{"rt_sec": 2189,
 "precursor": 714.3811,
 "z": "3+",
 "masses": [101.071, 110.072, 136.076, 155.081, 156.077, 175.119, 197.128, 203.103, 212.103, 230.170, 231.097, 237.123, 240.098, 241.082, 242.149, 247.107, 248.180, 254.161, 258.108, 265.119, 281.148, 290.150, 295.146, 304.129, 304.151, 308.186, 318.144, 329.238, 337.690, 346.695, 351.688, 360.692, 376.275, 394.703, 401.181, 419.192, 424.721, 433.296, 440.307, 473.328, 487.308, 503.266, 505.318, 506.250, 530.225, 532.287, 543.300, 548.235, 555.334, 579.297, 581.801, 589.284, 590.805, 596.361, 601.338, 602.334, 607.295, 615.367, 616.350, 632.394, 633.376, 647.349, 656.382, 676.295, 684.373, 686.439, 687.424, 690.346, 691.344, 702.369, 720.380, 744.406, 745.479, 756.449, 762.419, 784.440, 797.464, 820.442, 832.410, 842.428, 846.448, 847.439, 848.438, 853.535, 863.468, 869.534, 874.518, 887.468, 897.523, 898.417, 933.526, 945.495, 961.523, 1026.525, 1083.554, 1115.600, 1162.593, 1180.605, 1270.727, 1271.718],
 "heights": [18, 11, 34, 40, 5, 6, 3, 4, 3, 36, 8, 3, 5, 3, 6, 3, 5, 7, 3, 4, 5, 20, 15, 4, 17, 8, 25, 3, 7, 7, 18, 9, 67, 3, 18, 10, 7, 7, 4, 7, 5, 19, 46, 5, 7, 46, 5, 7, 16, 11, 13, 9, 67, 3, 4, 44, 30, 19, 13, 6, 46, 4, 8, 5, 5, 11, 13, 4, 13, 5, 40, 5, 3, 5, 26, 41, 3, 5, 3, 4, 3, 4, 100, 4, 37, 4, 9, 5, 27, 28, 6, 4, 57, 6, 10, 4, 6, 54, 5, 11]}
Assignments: 848.438 [b(5)], 590.805 [y(8)(2+)], 376.275 [y(1)], 961.523 [b(6)], 1180.605 [y(8)], 633.376 [y(3)], 505.318 [y(2)], 784.440 [b(5)-CH4SO], 155.081 [int PG], 720.380 [b(4)], 863.468 [y(5)], 230.170 [intact tag], 136.076 [immonium Y], 607.295 [b(3)], 897.523 [b(6)-CH4SO], 762.419 [y(4)], 318.144 [int PGY], 615.367 [y(3)-H2O], 101.071 [immonium Q], 581.801 [y(8)-H2O(2+)], 616.350 [y(3)-NH3], 579.297 [a(3)], 1083.554 [y(7)], 419.192 [int PGYT], 589.284 [b(3)-H2O], 656.382 [b(4)-CH4SO], 308.186 [y(3)-H2O(2+)], 231.097 [int ET], 548.235 [int PGYTE], 1162.593 [y(8)-H2O], 933.526 [a(6)], 1026.525 [y(6)], 242.149 [int IQ], 240.098 [int EQ-H2O], 820.442 [a(5)], 487.308 [y(2)-H2O], 543.300 [b(3)-CH4SO], 744.406 [y(4)-H2O], 702.369 [b(4)-H2O], 506.250 [b(2)], 676.295 [int PGYTEQ], 1115.600 [b(8)], 265.119 [int YT], 647.349 [y(9)(2+)], 203.103 [int ET-CO], 237.123 [int YT-CO], 247.107 [int YT-H2O], 258.108 [int EQ], 846.448 [y(5)-NH3]
Rank 1: (tmt)-M(ox)ETIQIPGYTEQEK(tmt) [almost certain]
Formula: C88[13C]8H155N19[15N]2O31S | Monoisotopic mass: 2140.1128 Da | Matched intensity: 68% | Bond coverage: 12 of 13 | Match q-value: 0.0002 | Protein: Lon protease (lon, A0A6P1ZFG2) | Position in protein: 517-530 | Organism: Oceanidesulfovibrio marinus
Apparently also in the isolation window: (tmt)-EVDGMAIYGHMDYGK(tmt)/3 at m/z 715.36, with 433.296 [y(2)], 596.361 [y(3)], 832.410 [b(6)], 842.428 [y(5)], 945.495 [b(7)]

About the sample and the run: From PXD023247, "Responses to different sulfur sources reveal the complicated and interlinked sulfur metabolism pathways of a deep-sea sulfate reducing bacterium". Sampled organism(s): Oceanidesulfovibrio marinus. Sample details: run type: fraction series; strain: CS1; material: cells. The digest was prepared with trypsin. Instrument: Q Exactive Plus, HCD.